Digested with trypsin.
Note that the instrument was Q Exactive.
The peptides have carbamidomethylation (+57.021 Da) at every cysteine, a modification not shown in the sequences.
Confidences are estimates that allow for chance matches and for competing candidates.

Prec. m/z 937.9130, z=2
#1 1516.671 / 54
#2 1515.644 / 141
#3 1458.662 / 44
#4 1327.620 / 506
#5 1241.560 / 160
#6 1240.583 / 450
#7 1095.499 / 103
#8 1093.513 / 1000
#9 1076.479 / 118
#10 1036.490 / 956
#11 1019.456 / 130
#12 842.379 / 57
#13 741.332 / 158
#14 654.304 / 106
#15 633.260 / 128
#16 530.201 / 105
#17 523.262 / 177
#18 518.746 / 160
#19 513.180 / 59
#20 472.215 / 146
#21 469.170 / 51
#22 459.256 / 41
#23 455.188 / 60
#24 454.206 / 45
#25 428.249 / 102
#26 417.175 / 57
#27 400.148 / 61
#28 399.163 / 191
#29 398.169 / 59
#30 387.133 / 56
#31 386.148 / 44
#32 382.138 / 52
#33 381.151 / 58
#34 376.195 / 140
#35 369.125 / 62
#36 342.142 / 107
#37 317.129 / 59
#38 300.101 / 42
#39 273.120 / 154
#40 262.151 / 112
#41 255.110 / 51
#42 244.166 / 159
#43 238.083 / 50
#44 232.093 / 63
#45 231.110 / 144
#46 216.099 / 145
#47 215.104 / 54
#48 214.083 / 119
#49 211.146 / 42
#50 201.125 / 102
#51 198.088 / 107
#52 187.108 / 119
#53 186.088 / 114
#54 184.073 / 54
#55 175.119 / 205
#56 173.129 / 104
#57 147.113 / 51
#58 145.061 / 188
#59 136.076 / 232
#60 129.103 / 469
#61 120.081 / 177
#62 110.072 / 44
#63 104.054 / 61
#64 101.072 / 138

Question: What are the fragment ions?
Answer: y1 +R at 175.12; y2 +S at 262.15; y3 +N at 376.20; y4 +F at 523.26; y5 +M at 654.30; y6 +S at 741.33; y7 +T at 842.38; y9 +PP at 1036.49; y9(2+) at 518.75; y10 +G at 1093.51; y11 +F at 1240.58; y12 +S at 1327.62; y13 +M at 1458.66; b2 +SG at 145.06; b3 +S at 232.09; b5 +QG at 417.18; y9-NH3 at 1019.46; y10-NH3 at 1076.48; b3-H2O at 214.08; b4-H2O at 342.14; b5-H2O at 399.16; b5-NH3 at 400.15; b6-H2O at 530.20; int(QG) at 186.09; int(SQ-H2O) at 198.09; int(SQ) at 216.10; int(GSQ-H2O) at 255.11; int(GSQ) at 273.12; int(QGM) at 317.13; immonium Q at 101.07; immonium M at 104.05; immonium F at 120.08

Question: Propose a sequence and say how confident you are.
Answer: SGSQGMSFGPPTSMFNSR - 0.99

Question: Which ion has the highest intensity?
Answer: mz=1093.513; ion=y10; description=the last 10 residues (GPPTSMFNSR), charge 1+

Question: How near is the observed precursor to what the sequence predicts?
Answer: The error is +1.5 ppm, given a calculated m/z of 937.9116.

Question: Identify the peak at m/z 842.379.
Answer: That's y7 at m/z 842.379, in other words the last 7 residues (TSMFNSR), charge 1+.